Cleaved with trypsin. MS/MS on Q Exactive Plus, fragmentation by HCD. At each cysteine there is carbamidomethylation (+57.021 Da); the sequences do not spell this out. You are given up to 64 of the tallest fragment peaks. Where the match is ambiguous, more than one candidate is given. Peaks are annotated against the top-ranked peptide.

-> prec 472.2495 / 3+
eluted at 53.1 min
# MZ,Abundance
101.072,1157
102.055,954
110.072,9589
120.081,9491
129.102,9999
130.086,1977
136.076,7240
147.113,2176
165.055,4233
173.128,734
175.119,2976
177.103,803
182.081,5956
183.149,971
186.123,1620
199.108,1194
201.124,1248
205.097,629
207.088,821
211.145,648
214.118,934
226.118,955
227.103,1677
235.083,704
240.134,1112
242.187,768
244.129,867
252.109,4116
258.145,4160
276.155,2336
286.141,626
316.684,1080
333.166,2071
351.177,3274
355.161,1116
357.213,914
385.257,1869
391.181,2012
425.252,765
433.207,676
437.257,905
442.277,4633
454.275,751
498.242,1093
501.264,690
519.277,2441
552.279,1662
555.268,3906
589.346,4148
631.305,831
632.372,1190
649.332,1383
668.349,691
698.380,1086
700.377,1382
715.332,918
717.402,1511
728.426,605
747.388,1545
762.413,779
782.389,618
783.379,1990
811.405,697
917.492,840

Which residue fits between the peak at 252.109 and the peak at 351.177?
The gap equals 99.068 and corresponds to valine (V), which has a residue mass of 99.068.

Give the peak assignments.
y1 +K 147.11, y2 +E 276.16, y3 +D 391.18, y4 +K 519.28, y5++ +L 316.68, y6 +D 747.39, y8 +GL 917.49, b2 +HN 252.11, b3 +V 351.18, b4 +F 498.24, b5 +G 555.27, b6 +L 668.35, b7 +D 783.38, y1-H2O 129.10, y1-NH3 130.09, y2-H2O 258.15, y4-H2O 501.26, b2-NH3 235.08, b3-H2O 333.17, internal-FG-CO 177.10, internal-NV-CO 186.12, internal-FG 205.10, internal-NV 214.12, internal-LK 242.19, internal-KD 244.13, internal-GLD 286.14, internal-DLK 357.21, internal-FGLD 433.21, E immonium 102.06, H immonium 110.07, F immonium 120.08

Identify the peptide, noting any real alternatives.
HNVFGLDLKDEK
Probability correct: 99%

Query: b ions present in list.
b2, b3, b4, b5, b6 and b7.

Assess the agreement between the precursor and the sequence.
The calculated value is m/z 472.2490, and the resulting error is +1.0 ppm.

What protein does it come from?
Probable ATP-dependent RNA helicase DDX10 (DDX10, Q13206), residues 641 to 652.